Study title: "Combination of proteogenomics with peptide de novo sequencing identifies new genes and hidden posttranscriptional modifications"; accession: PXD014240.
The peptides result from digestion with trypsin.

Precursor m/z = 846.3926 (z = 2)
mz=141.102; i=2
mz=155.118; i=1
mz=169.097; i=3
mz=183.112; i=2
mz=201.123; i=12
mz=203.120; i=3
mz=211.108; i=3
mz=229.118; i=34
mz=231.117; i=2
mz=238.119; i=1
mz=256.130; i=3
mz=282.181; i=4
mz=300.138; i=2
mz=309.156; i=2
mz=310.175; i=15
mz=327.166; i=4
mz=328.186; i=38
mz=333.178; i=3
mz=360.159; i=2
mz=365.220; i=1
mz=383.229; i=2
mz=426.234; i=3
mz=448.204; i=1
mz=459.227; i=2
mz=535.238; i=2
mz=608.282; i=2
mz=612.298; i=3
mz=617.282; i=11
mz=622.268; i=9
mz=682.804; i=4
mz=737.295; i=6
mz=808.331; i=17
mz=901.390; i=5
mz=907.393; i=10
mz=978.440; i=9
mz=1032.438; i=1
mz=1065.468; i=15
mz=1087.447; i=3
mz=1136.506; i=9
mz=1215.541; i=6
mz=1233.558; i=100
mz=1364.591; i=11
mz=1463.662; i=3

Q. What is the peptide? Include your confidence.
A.
1. EVVMPASAVADSSDGEK (prob. 0.99)

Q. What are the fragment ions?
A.
141.10 → int. PA-CO
169.10 → int. PA
201.12 → a2
203.12 → int. VM-CO
211.11 → b2-H2O
229.12 → b2
231.12 → int. VM
238.12 → int. PAS-H2O
256.13 → int. PAS
300.14 → int. MPA
310.18 → b3-H2O
327.17 → int. PASA
328.19 → b3
333.18 → y3
426.23 → int. PASAV
448.20 → y4
459.23 → b4
535.24 → y5
608.28 → y13-H2O²⁺
617.28 → y13²⁺
622.27 → y6
682.80 → y14²⁺
737.30 → y7
808.33 → y8
907.39 → y9
978.44 → y10
1065.47 → y11
1136.51 → y12
1215.54 → y13-H2O
1233.56 → y13
1364.59 → y14
1463.66 → y15